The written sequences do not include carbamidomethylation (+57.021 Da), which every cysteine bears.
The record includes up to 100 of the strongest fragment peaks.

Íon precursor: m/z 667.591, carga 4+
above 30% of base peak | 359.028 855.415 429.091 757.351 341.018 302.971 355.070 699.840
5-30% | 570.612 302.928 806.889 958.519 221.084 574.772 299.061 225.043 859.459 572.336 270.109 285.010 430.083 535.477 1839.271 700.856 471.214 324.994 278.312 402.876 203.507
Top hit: ASEVLKSSGVPVDGFYTEEVRQGGR
Match probability: 60%
Ions assigned: b3-H2O at 270.109, y15^3+ at 570.612, y12^2+ at 699.840, y13^2+ at 757.351, y14^2+ at 806.889, y15^2+ at 855.415, b9 at 859.459, b10 at 958.519

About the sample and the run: The sample was taken from Homo sapiens. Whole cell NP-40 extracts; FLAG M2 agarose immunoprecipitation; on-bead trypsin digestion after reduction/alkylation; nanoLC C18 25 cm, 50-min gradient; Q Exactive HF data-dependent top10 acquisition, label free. Conditions of this sample: strain: HEK293; material: cells; extract: FLAG immunoprecipitation. The proteins had been digested by trypsin. Mass spectrometer Q Exactive HF, fragmentation HCD.